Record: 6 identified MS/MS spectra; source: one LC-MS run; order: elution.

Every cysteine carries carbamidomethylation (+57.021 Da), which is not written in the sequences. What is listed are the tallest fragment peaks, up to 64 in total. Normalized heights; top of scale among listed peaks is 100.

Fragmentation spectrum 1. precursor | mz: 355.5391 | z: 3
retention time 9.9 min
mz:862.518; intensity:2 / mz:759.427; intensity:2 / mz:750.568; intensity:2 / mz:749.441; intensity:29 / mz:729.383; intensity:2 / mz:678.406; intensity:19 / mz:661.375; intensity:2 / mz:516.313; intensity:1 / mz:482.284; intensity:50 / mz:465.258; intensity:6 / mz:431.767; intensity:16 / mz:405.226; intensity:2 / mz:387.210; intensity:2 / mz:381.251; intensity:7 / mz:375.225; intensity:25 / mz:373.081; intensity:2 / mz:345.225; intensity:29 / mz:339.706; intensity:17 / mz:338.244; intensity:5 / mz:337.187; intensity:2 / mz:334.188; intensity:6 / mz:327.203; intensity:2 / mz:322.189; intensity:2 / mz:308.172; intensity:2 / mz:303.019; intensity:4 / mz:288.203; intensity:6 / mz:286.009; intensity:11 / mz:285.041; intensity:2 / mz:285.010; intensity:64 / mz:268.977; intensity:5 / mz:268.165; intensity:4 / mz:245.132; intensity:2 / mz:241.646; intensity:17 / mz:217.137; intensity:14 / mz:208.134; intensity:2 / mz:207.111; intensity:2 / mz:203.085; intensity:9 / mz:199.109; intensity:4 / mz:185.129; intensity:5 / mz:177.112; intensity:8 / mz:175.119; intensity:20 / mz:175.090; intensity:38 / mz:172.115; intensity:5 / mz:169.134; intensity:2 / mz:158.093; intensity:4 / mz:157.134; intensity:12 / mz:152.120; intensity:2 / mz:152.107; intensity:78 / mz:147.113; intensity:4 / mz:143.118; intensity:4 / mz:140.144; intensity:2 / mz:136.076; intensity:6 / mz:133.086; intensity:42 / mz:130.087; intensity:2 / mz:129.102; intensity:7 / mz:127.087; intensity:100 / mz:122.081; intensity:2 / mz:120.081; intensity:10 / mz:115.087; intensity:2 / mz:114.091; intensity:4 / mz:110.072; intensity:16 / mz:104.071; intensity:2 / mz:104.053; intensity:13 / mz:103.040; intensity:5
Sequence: AMLAK(cr)HGIR
Match confidence: 0.99
Chemical formula: C47H81N15O11S
Precursor mass error: -0.6 ppm
Intensity explained: 48%
Fragment assignments:
* 482.284 = y4
* 175.090 = a2
* 749.441 = y6
* 345.225 = y3
* 375.225 = y6²⁺
* 175.119 = y1
* 678.406 = y5
* 339.706 = y5²⁺
* 241.646 = y4²⁺
* 431.767 = y7²⁺
* 110.072 = H immonium
* 217.137 = ML-CO internal
* 104.053 = M immonium
* 157.134 = LA-CO internal
* 203.085 = b2
* 381.251 = LAK(cr) internal
* 288.203 = y2
* 334.188 = K(cr)H internal
* 465.258 = y4-NH3
* 185.129 = LA internal
* 158.093 = y1-NH3
* 268.165 = AK(cr) internal
* 862.518 = y7
* 245.132 = ML internal
* 405.226 = AK(cr)H internal
* 661.375 = y5-NH3
* 308.172 = HGI internal
* 387.210 = b4

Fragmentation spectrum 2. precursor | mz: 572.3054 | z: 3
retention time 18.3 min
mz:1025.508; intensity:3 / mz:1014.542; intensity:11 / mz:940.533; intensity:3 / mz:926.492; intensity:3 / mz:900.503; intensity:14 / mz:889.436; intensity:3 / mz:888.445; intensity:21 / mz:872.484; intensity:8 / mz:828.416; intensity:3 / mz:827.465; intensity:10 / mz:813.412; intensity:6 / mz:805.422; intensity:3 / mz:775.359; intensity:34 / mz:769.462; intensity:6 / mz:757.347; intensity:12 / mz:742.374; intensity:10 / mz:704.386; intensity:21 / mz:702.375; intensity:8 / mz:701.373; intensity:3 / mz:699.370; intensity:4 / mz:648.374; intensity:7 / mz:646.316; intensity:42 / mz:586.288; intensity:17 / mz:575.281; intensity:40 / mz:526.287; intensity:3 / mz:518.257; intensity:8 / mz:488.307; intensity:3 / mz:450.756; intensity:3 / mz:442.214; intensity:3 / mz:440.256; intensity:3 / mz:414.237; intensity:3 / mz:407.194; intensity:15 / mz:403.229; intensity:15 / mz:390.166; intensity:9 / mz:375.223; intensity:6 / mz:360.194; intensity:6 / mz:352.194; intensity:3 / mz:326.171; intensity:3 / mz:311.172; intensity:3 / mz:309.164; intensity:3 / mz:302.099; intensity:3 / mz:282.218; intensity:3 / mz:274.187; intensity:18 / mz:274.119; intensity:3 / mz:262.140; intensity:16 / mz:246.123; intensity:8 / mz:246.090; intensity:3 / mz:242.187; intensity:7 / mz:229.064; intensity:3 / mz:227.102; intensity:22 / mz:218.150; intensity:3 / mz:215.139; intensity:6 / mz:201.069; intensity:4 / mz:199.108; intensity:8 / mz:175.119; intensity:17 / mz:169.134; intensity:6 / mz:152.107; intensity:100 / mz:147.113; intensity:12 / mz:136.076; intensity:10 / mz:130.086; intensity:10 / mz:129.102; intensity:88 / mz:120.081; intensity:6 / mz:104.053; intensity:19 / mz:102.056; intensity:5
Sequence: IKPEYK(cr)LEAGDEVR
Match confidence: 0.98
Chemical formula: C77H123N19O25
Precursor mass error: +0.4 ppm
Intensity explained: 37%
Fragment assignments:
* 646.316 = y6
* 575.281 = y5
* 775.359 = y7
* 888.445 = y8
* 274.187 = y2
* 175.119 = y1
* 586.288 = PEYK(cr) internal
* 403.229 = y3
* 757.347 = y7-H2O
* 136.076 = Y immonium
* 827.465 = b6
* 390.166 = PEY internal
* 518.257 = y4
* 242.187 = b2
* 102.056 = E immonium
* 699.370 = PEYK(cr)L internal
* 828.416 = PEYK(cr)LE internal
* 414.237 = b6²⁺
* 302.099 = GDE internal

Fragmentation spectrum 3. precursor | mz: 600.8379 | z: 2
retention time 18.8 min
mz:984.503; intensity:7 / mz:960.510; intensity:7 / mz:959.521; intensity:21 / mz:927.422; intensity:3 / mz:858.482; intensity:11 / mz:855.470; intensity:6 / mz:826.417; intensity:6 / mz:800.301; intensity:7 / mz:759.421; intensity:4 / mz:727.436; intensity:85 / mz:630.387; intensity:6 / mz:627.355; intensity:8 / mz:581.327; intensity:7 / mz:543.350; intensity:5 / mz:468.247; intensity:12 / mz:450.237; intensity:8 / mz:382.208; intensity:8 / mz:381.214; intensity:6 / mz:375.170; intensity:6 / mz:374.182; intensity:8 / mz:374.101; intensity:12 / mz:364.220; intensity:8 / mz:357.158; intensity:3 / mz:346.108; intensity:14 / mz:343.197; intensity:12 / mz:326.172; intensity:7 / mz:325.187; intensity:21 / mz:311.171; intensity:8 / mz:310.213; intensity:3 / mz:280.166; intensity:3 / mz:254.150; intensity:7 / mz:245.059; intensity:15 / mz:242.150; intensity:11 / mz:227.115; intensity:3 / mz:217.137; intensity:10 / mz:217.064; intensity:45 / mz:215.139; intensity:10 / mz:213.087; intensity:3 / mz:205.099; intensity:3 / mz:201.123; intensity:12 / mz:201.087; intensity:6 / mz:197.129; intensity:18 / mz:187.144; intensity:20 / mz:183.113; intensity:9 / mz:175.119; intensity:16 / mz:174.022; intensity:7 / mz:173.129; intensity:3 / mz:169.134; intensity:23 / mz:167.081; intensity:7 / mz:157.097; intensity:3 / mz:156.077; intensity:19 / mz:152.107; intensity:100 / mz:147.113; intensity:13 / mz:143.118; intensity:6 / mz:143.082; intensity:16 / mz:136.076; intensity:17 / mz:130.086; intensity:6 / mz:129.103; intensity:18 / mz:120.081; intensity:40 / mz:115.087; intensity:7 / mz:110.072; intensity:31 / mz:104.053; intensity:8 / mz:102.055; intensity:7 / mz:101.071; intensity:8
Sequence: AAVTMPSSK(cr)LK
Match confidence: 0.98
Chemical formula: C53H93N13O16S
Precursor mass error: +2.4 ppm
Intensity explained: 32%
Fragment assignments:
* 727.436 = y6
* 325.187 = b4-H2O
* 959.521 = y8
* 129.103 = y1-H2O
* 143.082 = b2
* 147.113 = y1
* 468.247 = PSSK(cr) internal
* 343.197 = b4
* 858.482 = y7
* 242.150 = b3
* 104.053 = M immonium
* 364.220 = y6²⁺
* 115.087 = a2
* 581.327 = PSSK(cr)L internal
* 130.086 = y1-NH3
* 630.387 = y5
* 543.350 = y4

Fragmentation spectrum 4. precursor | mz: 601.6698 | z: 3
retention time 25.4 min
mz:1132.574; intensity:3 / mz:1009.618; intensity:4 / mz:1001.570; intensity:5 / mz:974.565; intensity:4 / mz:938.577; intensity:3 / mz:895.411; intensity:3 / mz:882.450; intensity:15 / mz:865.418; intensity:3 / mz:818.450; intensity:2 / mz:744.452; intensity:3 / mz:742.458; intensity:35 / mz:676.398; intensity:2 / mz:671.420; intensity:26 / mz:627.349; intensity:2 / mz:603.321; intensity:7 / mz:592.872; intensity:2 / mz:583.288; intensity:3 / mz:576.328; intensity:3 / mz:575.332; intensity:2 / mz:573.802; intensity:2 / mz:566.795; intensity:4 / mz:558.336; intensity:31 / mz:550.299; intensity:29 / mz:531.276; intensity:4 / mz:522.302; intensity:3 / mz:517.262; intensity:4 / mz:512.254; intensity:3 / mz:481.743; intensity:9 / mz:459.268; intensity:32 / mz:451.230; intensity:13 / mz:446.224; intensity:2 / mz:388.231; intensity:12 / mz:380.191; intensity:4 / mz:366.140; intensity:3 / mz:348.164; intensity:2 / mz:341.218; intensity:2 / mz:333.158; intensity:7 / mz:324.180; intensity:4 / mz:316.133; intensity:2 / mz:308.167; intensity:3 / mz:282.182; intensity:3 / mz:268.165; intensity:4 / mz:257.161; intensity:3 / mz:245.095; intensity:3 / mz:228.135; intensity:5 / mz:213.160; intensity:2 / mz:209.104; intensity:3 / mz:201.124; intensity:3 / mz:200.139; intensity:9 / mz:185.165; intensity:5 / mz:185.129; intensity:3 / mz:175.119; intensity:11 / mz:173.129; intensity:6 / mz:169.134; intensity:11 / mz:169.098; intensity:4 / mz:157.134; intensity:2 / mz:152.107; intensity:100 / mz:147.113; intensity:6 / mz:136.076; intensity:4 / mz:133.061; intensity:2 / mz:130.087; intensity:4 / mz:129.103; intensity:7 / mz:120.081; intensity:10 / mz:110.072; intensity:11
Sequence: LEHAVPM(ox)AK(cr)ALVAGGVR
Match confidence: 0.99
Chemical formula: C80H135N23O22S
Precursor mass error: +0.2 ppm
Intensity explained: 52%
Fragment assignments:
* 742.458 = y8
* 459.268 = y5
* 558.336 = y6
* 550.299 = b5
* 671.420 = y7
* 451.230 = b4
* 388.231 = y4
* 175.119 = y1
* 110.072 = H immonium
* 185.165 = LV-CO internal
* 228.135 = VAG internal
* 1009.618 = y10
* 566.795 = b10²⁺
* 380.191 = b3
* 531.276 = b9²⁺
* 324.180 = b6²⁺
* 268.165 = AK(cr) internal
* 938.577 = y9
* 257.161 = y2-NH3
* 245.095 = PM(ox) internal
* 865.418 = b8
* 209.104 = HA internal
* 185.129 = AL internal
* 583.288 = PM(ox)AK(cr)A internal
* 522.302 = a5
* 1132.574 = b10
* 512.254 = PM(ox)AK(cr) internal
* 213.160 = LV internal
* 341.218 = LVAG internal
* 157.134 = AL-CO internal
* 316.133 = PM(ox)A internal

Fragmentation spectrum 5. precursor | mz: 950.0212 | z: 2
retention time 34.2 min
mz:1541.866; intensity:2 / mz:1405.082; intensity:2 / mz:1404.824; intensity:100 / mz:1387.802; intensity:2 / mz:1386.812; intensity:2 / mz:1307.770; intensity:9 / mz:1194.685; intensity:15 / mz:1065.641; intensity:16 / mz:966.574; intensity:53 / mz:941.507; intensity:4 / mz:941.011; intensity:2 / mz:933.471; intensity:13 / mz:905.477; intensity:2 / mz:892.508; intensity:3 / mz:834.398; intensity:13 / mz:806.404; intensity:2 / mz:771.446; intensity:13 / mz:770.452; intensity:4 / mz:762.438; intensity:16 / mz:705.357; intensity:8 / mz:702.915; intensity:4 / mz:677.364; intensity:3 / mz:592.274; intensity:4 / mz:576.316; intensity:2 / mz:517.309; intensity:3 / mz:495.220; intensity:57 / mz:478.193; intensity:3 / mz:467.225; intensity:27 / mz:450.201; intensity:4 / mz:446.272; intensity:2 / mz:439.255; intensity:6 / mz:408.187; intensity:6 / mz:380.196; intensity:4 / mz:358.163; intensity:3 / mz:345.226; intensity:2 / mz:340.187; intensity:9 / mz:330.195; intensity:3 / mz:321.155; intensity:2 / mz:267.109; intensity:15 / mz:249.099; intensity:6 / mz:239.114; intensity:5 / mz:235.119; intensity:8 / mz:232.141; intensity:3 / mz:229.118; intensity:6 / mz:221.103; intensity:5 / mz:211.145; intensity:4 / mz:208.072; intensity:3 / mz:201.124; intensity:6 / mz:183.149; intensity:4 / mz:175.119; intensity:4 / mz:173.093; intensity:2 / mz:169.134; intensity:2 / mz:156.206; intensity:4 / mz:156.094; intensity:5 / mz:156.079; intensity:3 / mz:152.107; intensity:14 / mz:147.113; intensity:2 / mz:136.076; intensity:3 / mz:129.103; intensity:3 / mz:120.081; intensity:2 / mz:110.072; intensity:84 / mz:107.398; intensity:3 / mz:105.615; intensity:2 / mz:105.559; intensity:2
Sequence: DLEHPIEVPVGK(cr)ATLGR
Match confidence: 0.99
Chemical formula: C85H139N23O26
Precursor mass error: +0.9 ppm
Intensity explained: 88%
Fragment assignments:
* 1404.824 = y13
* 110.072 = H immonium
* 495.220 = b4
* 966.574 = y9
* 467.225 = a4
* 762.438 = y14-H2O²⁺
* 1065.641 = y10
* 267.109 = EH internal
* 1194.685 = y11
* 834.398 = b7
* 933.471 = b8
* 771.446 = y14²⁺
* 1307.770 = y12
* 340.187 = PIE internal
* 235.119 = HP internal
* 705.357 = b6
* 229.118 = b2
* 201.124 = a2
* 249.099 = EH-H2O internal
* 439.255 = PIEV internal
* 239.114 = EH-CO internal
* 592.274 = b5
* 175.119 = y1
* 380.196 = LEH internal
* 770.452 = y7
* 183.149 = PI-CO internal
* 702.915 = y13²⁺
* 941.507 = p-NH3²⁺
* 211.145 = PI internal
* 677.364 = a6
* 358.163 = b3
* 517.309 = y5
* 892.508 = y16²⁺
* 232.141 = y2
* 905.477 = a8
* 1387.802 = y13-NH3
* 806.404 = a7
* 446.272 = y4
* 941.011 = p-H2O²⁺
* 173.093 = AT internal
* 345.226 = y3
* 1386.812 = y13-H2O

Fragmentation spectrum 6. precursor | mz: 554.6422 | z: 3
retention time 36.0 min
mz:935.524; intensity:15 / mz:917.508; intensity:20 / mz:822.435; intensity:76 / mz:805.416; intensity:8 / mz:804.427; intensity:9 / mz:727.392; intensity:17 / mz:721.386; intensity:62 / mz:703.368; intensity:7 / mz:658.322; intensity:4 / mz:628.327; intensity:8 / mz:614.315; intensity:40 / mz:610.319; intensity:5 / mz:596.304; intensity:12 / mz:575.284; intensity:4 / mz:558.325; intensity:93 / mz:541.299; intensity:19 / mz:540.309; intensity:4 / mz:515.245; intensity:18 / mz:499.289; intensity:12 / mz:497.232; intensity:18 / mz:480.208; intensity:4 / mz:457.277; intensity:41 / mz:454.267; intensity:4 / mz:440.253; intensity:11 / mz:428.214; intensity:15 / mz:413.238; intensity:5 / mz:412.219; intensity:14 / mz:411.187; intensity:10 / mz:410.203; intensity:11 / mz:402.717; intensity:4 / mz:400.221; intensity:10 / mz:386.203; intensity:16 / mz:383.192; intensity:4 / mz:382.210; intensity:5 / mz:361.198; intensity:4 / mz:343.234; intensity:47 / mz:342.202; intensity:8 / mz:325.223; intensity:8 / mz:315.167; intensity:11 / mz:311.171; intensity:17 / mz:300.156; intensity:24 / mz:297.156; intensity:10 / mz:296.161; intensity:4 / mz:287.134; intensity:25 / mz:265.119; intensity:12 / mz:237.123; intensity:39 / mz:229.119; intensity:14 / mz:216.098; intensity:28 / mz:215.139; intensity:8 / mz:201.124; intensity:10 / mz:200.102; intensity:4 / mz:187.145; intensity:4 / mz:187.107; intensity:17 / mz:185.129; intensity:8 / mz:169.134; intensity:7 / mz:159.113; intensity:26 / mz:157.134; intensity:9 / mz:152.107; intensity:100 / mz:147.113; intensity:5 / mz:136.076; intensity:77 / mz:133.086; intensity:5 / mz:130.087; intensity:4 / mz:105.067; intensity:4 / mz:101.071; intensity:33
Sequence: VSQALDILTYTNK(cr)K
Match confidence: 0.99
Chemical formula: C75H124N18O24
Precursor mass error: +0.7 ppm
Intensity explained: 82%
Fragment assignments:
* 558.325 = y4
* 136.076 = Y immonium
* 822.435 = y6
* 721.386 = y5
* 343.234 = y2
* 457.277 = y3
* 614.315 = b6
* 237.123 = TY-CO internal
* 101.071 = Q immonium
* 216.098 = SQ internal
* 159.113 = a2
* 287.134 = SQA internal
* 300.156 = ALD internal
* 917.508 = y7-H2O
* 541.299 = y4-NH3
* 187.107 = b2
* 727.392 = b7
* 311.171 = NK(cr) internal
* 386.203 = b4
* 935.524 = y7
* 428.214 = QALD internal
* 412.219 = TNK(cr) internal
* 229.119 = LD internal
* 499.289 = b5
* 265.119 = TY internal
* 596.304 = b6-H2O
* 315.167 = b3
* 440.253 = y3-NH3
* 297.156 = b3-H2O
* 400.221 = SQAL internal
* 201.124 = LD-CO internal
* 804.427 = y6-H2O
* 157.134 = AL-CO internal
* 215.139 = LT internal
* 342.202 = LDI internal
* 325.223 = y2-H2O
* 185.129 = AL internal
* 805.416 = y6-NH3
* 413.238 = ALDI internal
* 147.113 = y1
* 480.208 = TYTN internal
* 361.198 = y5²⁺
* 402.717 = y6-H2O²⁺
* 130.087 = y1-NH3
* 187.145 = LT-CO internal
* 540.309 = y4-H2O
* 575.284 = YTNK(cr) internal
* 200.102 = QA internal

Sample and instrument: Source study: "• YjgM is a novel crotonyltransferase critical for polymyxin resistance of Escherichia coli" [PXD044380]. This one is from Escherichia coli. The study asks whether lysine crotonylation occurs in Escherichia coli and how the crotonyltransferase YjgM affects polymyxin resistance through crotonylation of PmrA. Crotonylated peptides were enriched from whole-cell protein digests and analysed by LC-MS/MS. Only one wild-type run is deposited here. Conditions of this sample: material: whole-cell protein; genotype: wild type; extract: crotonyl-lysine peptide enrichment. Protein digestion was performed with trypsin. MS instrument: Q Exactive | fragmentation: HCD.